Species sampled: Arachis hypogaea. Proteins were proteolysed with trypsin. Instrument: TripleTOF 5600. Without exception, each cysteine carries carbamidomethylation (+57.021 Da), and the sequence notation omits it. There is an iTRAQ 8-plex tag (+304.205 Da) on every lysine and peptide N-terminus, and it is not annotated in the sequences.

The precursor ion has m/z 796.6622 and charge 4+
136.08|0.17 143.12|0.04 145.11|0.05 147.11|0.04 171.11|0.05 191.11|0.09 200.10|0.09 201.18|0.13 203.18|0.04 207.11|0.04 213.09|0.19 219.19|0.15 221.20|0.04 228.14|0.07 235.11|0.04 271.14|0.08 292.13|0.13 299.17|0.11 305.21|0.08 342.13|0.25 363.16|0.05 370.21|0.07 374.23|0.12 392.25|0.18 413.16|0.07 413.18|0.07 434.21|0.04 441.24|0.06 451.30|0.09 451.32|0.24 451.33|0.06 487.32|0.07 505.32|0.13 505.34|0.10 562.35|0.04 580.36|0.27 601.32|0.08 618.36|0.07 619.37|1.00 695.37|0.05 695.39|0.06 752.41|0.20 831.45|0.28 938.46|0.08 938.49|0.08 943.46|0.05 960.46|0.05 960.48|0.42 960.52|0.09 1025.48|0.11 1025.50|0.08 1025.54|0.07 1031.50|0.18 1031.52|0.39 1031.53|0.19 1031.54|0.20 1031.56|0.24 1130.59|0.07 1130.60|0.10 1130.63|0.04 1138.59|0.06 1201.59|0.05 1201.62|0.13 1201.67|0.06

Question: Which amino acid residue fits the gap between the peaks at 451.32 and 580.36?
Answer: A gap of 129.04 fits glutamate (E), residue mass 129.04.

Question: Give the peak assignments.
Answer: 136.08 is imm. Y | 200.10 is internal QA | 207.11 is internal AY-CO | 213.09 is internal PD | 235.11 is internal AY | 305.21 is intact tag | 342.13 is internal PDE | 370.21 is internal AAVQ | 392.25 is b1 | 451.32 is y1 | 487.32 is b2-H2O | 505.32 is b2 | 562.35 is y2-H2O | 580.36 is y2 | 619.37 is b3 | 695.39 is y3 | 752.41 is y4 | 831.45 is b5 | 938.46 is y6 | 943.46 is b6-NH3 | 960.48 is b6 | 1025.50 is y7 | 1031.53 is b7 | 1130.60 is b8 | 1138.59 is y8 | 1201.62 is b9

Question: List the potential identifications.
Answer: SINPDEAVAYGAAVQAAILSGEGDEK, almost certain